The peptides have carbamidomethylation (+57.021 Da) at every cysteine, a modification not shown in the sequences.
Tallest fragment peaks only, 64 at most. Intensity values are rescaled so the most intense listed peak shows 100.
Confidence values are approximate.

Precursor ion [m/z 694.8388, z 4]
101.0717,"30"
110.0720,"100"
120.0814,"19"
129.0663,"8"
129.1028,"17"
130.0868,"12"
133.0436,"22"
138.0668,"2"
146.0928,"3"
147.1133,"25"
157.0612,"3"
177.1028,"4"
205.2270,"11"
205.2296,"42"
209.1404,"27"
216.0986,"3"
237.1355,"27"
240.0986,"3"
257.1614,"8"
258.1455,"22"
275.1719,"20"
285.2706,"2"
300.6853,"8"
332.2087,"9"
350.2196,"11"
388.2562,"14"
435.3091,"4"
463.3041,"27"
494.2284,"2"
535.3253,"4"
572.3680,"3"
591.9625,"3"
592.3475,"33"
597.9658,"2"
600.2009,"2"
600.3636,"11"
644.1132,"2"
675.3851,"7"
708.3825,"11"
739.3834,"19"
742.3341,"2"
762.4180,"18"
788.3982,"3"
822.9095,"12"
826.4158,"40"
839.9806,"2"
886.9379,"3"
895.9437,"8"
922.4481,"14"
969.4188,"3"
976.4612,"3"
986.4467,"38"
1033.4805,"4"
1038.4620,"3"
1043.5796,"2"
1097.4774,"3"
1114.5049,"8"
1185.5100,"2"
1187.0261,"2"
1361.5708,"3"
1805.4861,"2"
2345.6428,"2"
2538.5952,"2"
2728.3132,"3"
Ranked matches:
  HVLIHTGERPFQCSQCSM[Oxidation]GFIQK | 0.99
Chemical formula: C119H186N36O35S3 | Calculated mass: 2775.3043 Da | Bond coverage: 17 of 22 | Residues the ladder does not order: H1-V2, G7-R9, P10-Q12
Annotation: 101.0717: Q immonium | 110.0720: H immonium | 120.0814: F immonium | 129.1028: y1-H2O+ | 130.0868: y1-NH3+ | 133.0436: C(cam) immonium | 147.1133: y1+ | 209.1404: a2+ | 216.0986: int. SQ | 237.1355: b2+ | 257.1614: y2-H2O+ | 258.1455: y2-NH3+ | 275.1719: y2+ | 300.6853: b5++ | 332.2087: b3-H2O+ | 350.2196: b3+ | 388.2562: y3+ | 435.3091: a4+ | 463.3041: b4+ | 535.3253: y4+ | 572.3680: a5+ | 592.3475: y5+ | 600.3636: b5+ | 675.3851: y6-CH4SO+ | 708.3825: b12++ | 739.3834: y6+ | 762.4180: y7-CH4SO+ | 788.3982: b13++ | 822.9095: b14-H2O++ | 826.4158: y7+ | 886.9379: b15-H2O++ | 895.9437: b15++ | 922.4481: y8-CH4SO+ | 969.4188: y8-NH3+ | 986.4467: y8+ | 1038.4620: y17++ | 1043.5796: b9+ | 1097.4774: y9-NH3+ | 1114.5049: y9+ | 1361.5708: y11+

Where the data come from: Derived from Homo sapiens. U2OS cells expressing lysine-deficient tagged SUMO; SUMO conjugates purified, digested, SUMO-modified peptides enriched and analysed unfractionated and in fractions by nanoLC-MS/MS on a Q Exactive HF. Sample conditions: strain: U2OS; material: cells; method: Q Exactive HF; fraction: F3. The enzyme used for digestion was trypsin. Ions fragmented via HCD.